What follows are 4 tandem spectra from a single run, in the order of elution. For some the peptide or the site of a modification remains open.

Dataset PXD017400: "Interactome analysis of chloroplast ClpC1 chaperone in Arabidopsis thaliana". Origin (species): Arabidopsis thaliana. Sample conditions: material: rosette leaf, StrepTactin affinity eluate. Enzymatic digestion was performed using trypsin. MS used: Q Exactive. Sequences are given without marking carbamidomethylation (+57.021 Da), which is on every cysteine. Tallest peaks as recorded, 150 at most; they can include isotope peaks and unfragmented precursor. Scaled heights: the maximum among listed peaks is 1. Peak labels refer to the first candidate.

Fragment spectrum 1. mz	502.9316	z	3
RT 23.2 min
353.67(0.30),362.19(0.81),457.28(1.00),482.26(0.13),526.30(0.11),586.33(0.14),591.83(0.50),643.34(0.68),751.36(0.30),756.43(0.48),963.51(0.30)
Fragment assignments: 643.34 -> b7, 751.36 -> y8, 756.43 -> b8
Best match: NALASVSLGKSSSQSA
Assignment confidence: 60%

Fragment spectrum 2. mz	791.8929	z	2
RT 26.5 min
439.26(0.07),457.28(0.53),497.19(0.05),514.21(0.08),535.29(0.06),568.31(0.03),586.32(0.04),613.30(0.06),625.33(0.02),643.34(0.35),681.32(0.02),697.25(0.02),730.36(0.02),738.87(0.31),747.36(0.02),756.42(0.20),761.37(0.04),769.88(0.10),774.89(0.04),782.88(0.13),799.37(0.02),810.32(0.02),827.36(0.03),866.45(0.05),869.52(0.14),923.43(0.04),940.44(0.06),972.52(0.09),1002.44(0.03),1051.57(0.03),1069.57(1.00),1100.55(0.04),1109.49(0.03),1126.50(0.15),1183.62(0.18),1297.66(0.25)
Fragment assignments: none made
Best match: no confident match

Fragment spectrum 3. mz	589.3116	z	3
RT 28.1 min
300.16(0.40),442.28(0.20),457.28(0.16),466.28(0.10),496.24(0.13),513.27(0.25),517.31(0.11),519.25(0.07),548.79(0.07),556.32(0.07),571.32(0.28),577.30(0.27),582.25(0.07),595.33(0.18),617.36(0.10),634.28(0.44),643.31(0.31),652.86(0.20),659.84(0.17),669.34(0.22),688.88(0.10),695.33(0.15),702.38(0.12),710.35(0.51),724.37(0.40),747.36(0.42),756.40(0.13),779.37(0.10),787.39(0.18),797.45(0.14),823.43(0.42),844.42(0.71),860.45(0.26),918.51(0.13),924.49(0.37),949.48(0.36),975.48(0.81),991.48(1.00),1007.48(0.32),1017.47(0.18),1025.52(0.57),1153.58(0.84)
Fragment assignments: none made
Best match: no peptide assigned

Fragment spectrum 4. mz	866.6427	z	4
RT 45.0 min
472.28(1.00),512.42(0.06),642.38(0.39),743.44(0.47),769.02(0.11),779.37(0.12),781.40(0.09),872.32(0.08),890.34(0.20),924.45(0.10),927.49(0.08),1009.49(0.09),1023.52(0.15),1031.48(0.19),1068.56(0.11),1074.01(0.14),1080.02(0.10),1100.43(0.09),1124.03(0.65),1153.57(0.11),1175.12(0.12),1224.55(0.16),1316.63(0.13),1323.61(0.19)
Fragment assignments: none made
Best match: none found